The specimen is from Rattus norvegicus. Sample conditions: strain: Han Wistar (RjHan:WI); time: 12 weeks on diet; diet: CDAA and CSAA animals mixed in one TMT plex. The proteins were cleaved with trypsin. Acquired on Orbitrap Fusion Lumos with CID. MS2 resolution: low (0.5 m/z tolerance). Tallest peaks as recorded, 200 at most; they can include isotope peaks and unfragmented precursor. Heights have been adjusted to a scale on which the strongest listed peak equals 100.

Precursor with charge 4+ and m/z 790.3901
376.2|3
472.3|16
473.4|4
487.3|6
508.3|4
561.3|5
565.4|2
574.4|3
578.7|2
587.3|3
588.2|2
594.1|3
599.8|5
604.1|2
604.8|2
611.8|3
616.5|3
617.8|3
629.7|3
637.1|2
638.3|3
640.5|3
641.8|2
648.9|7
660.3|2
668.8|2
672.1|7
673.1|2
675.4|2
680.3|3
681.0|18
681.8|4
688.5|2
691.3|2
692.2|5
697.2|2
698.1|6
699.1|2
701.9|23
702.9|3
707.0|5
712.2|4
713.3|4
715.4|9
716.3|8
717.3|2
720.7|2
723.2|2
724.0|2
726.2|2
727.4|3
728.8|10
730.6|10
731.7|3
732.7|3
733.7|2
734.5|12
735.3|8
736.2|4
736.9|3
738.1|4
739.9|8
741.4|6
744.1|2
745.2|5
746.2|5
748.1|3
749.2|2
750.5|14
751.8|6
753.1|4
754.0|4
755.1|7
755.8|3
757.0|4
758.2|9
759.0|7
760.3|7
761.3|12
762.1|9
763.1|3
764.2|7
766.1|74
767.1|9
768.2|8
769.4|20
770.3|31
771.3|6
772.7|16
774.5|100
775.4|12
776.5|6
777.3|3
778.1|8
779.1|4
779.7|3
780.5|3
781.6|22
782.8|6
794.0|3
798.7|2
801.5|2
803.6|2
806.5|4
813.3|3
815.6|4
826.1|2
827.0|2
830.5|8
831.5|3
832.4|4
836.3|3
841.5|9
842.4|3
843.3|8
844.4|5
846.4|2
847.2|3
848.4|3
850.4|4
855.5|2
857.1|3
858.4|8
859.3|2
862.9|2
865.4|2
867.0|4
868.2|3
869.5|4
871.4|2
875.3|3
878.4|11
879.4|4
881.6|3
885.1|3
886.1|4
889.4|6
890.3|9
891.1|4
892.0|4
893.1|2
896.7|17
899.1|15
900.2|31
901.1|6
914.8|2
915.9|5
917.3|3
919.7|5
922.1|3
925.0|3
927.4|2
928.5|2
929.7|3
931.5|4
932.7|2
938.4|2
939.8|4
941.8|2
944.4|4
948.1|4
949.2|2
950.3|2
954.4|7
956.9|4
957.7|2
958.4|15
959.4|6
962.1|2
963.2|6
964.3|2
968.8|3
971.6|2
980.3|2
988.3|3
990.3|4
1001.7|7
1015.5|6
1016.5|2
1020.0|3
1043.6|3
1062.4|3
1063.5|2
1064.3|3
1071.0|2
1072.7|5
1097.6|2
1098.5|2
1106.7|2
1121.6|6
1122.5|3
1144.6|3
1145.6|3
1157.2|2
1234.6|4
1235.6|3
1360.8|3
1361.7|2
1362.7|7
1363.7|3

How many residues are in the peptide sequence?
It contains 26 residues.

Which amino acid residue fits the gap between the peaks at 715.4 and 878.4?
Subtraction gives 163.0, which matches the residue mass of tyrosine (Y) (163.1).

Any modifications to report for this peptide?
Yes, as follows: a TMT 6/10/11-plex tag on the N-terminus and oxidation on M18.

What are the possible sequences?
{"[TMT6plex]-SAVSGPDDYLQHSIVPTM[Oxidation]HYQDSLPR": "almost certain, 98%"}

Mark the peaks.
472.3 = y4 | 473.4 = y4 M+1 | 487.3 = b3 | 574.4 = b4 | 587.3 = y5 | 681.0 = y11++ | 715.4 = y6 | 730.6 = y12++ | 734.5 = y18+++ | 750.5 = b12++ | 761.3 = b19+++ | 772.7 = y19+++ | 778.1 = y13-H2O++ | 830.5 = y14++ | 841.5 = b14-H2O++ | 878.4 = y7 | 879.4 = y7 M+1 | 896.7 = b22+++ | 899.1 = y15++ | 900.2 = b15++ | 958.4 = b8 | 959.4 = b8 M+1 | 1015.5 = y8 | 1016.5 = y8 M+1 | 1121.6 = b9 | 1122.5 = b9 M+1 | 1234.6 = b10 | 1235.6 = b10 M+1 | 1362.7 = b11 | 1363.7 = b11 M+1

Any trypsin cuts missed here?
There are none.